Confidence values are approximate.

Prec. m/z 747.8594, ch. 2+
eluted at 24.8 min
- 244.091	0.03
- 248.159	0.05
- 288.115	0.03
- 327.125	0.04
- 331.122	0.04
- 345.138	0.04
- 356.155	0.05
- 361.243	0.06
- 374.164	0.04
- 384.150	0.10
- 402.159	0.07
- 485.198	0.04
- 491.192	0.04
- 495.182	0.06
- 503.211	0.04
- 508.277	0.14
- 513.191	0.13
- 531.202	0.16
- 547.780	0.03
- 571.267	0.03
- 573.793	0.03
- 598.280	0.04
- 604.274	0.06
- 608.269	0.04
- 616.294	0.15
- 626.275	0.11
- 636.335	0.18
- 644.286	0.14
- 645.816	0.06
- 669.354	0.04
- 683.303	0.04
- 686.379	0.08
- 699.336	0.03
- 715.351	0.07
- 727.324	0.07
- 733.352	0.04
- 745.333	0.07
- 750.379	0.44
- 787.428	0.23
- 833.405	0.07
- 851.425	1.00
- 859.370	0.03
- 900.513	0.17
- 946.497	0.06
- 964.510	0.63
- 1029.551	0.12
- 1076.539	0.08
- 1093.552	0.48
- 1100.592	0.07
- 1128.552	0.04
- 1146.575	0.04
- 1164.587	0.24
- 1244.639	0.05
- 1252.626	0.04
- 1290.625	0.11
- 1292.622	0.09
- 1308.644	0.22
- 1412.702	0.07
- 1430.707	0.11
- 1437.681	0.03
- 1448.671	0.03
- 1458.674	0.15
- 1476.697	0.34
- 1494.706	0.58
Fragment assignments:
248.159: y2 +TK
361.243: y3 +I
508.277: y4 +M[Oxidation]
636.335: y5 +Q
750.379: y6 +N
851.425: y7 +T
964.510: y8 +L
1093.552: y9 +E
1164.587: y10 +A
1308.644: y12 +GS
1437.681: y13 +E
244.091: b3 +GEG
331.122: b4 +S
402.159: b5 +A
531.202: b6 +E
644.286: b7 +L
745.333: b8 +T
859.370: b9 +N
686.379: y6-CH4SO
733.352: y6-NH3
787.428: y7-CH4SO
900.513: y8-CH4SO
946.497: y8-H2O
1029.551: y9-CH4SO
1100.592: y10-CH4SO
1146.575: y10-H2O
573.793: y10-H2O++
1244.639: y12-CH4SO
1290.625: y12-H2O
645.816: y12-H2O++
384.150: b5-H2O
513.191: b6-H2O
626.275: b7-H2O
727.324: b8-H2O
374.164: a5
503.211: a6
616.294: a7
1494.706: precursor
345.138: internal-EGSA
491.192: internal-TNQM[Oxidation]
Candidate: GEGSAELTNQM[Oxidation]ITK - 0.99
Formula: C60H103N17O25S
Theoretical neutral mass: 1493.7032 Da
Precursor mass error: +0.7 ppm
Intensity explained: 80%
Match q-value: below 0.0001

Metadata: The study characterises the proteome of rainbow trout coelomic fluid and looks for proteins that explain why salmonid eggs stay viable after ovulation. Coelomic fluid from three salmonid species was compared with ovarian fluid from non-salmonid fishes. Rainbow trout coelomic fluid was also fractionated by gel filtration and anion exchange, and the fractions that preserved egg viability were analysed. Digestion of the proteins employed trypsin. What were the spectra measured on? timsTOF Pro.